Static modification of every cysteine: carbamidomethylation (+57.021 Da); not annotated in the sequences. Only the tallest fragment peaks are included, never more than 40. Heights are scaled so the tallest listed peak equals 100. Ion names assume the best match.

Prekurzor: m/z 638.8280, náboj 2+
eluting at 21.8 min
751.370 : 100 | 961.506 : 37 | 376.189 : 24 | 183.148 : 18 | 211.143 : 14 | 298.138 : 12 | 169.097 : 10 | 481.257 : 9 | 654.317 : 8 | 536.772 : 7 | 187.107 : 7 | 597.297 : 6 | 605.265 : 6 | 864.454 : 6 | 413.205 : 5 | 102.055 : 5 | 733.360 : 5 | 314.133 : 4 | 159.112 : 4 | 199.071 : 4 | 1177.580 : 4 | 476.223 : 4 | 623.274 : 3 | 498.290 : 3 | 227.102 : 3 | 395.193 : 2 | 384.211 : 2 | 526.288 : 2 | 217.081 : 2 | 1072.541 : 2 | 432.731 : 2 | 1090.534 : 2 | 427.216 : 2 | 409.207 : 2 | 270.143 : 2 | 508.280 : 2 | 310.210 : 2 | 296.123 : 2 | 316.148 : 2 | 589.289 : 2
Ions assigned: [(597.297, "y5"), (654.317, "y6 +G"), (751.370, "y7 +P"), (376.189, "y7^2"), (432.731, "y8^2 +L"), (961.506, "y9 +P"), (481.257, "y9^2"), (1177.580, "y11 +SE"), (589.289, "y11^2"), (187.107, "b2 +VS"), (316.148, "b3 +E"), (413.205, "b4 +P"), (526.288, "b5 +L"), (733.360, "y7-H2O"), (1072.541, "y10-H2O"), (536.772, "y10-H2O^2"), (169.097, "b2-H2O"), (298.138, "b3-H2O"), (395.193, "b4-H2O"), (159.112, "a2"), (498.290, "a5"), (183.148, "int. PL-CO"), (199.071, "int. SE-H2O"), (211.143, "int. PL"), (217.081, "int. SE"), (227.102, "int. EP"), (296.123, "int. SEP-H2O"), (314.133, "int. SEP"), (427.216, "int. SEPL"), (476.223, "int. PGPSH"), (605.265, "int. PGPSHE"), (102.055, "immonium E")]
ID: VSEPLPGPSHEK
Confidence: firm
Molecular formula: C56H89N15O19; Monoisotopic mass: 1275.6459 Da; Explained intensity: 94%; Neutral mass: 1275.641 Da

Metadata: Conditions of this sample: run type: standard. MS2 fragmentation method: HCD. No biological sample was used; the peptides were synthesised.